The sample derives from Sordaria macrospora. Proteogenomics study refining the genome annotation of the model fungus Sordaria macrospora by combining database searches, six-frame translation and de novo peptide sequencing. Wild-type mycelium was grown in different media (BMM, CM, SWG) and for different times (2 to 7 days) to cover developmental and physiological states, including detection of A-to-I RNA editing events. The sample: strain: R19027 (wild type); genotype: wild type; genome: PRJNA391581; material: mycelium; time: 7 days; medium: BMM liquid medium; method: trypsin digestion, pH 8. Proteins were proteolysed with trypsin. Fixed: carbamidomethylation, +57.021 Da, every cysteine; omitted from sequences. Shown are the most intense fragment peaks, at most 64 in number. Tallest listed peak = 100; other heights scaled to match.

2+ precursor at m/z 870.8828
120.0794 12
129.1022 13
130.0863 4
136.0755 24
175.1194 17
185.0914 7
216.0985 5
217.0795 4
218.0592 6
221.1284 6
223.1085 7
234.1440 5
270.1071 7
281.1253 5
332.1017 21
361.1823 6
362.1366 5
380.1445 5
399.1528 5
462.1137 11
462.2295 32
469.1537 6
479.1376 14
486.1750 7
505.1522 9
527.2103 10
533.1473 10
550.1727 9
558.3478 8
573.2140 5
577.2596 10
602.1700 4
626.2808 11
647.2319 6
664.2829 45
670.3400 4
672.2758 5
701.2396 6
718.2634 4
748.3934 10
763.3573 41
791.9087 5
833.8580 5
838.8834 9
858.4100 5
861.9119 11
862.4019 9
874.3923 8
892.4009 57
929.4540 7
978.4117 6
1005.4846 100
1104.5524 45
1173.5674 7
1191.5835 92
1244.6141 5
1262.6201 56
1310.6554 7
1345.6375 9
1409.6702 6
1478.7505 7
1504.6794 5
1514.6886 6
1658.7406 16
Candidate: CGNM(ox)ASVLEVSDTGER (prob. 0.99)
Modifications: oxidation on M4; Intensity explained: 68%; Cleavages seen: 13 of 15; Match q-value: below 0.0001; From protein: Serine/threonine-protein phosphatase (pp2Ac1, A0A8S8ZS45); Taxon: Sordaria macrospora; Residues the ladder does not order: C1-G2, G14-E15
What each peak is:
175.1194  y1
217.0795  internal DT
218.0592  b2
332.1017  b3
361.1823  y3
462.1137  b4-17
462.2295  y4
479.1376  b4
486.1750  b5-64
533.1473  b5-17
550.1727  b5
577.2596  y5
664.2829  y6
672.2758  b7-64
718.2634  b7-18
763.3573  y7
838.8834  precursor-64^2
874.3923  y8-18
892.4009  y8
1005.4846  y9
1104.5524  y10
1173.5674  y11-18
1191.5835  y11
1244.6141  y12-18
1262.6201  y12